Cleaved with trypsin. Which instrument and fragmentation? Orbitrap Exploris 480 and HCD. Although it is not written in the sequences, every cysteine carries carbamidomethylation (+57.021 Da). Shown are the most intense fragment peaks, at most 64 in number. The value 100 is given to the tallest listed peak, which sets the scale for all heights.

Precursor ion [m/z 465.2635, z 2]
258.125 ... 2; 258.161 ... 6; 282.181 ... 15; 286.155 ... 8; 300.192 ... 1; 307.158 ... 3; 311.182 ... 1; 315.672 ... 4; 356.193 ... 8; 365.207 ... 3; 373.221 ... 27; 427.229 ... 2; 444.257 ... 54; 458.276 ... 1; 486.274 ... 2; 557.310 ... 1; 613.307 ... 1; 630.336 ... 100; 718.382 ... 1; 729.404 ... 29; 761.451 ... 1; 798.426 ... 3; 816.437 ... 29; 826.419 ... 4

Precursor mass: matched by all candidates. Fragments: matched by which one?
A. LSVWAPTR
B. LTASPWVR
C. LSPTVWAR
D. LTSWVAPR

A (LSVWAPTR). b and y ions matched: 10 for A, 2 for B, 3 for C and 1 for D.

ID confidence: firm
Peak assignments: 258.125 is int WA | 258.161 is int VW-CO | 282.181 is b3-H2O | 286.155 is int VW | 300.192 is b3 | 307.158 is y5-NH3++ | 315.672 is y5++ | 356.193 is y3-NH3 | 365.207 is y6++ | 373.221 is y3 | 427.229 is y4-NH3 | 444.257 is y4 | 458.276 is a4 | 486.274 is b4 | 557.310 is b5 | 613.307 is y5-NH3 | 630.336 is y5 | 729.404 is y6 | 798.426 is y7-H2O | 816.437 is y7